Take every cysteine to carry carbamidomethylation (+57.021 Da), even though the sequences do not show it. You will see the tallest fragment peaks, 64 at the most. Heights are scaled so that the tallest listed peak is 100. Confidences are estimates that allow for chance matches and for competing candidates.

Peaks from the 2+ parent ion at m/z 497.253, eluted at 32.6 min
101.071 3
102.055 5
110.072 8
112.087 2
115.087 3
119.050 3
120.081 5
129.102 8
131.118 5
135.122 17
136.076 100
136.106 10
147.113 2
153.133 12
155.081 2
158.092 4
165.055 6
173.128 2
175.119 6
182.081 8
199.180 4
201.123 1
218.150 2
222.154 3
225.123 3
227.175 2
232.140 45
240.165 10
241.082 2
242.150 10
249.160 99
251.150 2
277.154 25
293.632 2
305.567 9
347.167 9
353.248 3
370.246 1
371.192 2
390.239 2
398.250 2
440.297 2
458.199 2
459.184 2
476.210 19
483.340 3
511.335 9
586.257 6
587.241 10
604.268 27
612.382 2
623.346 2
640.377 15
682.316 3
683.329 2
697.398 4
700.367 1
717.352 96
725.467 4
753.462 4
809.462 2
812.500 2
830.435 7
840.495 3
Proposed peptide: YILQEDGR
Assignment confidence: almost certain, 99%
Formula: C43H68N12O15; Monoisotopic mass: 992.4927 Da; Bond coverage: 7 of 7; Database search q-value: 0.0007; Observed mass: 992.491 Da
Assigned peaks: 101.071 imm(Q); 102.055 imm(E); 112.087 imm(R-NH3); 136.076 imm(Y); 158.092 y1-NH3; 175.119 y1; 199.180 int IL-CO; 227.175 int IL; 232.140 y2; 242.150 int LQ; 249.160 a2; 277.154 b2; 293.632 y5-H2O²⁺; 347.167 y3; 371.192 int LQE; 390.239 b3; 458.199 y4-H2O; 459.184 y4-NH3; 476.210 y4; 586.257 y5-H2O; 587.241 y5-NH3; 604.268 y5; 717.352 y6; 830.435 y7

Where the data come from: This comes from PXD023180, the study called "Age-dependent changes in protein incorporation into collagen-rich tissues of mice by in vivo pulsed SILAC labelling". The sample analysed here came from Mus musculus. Conditions of this sample: treatment: pulsed SILAC heavy lysine diet. Proteolytic enzyme: trypsin. Fragmentation | HCD.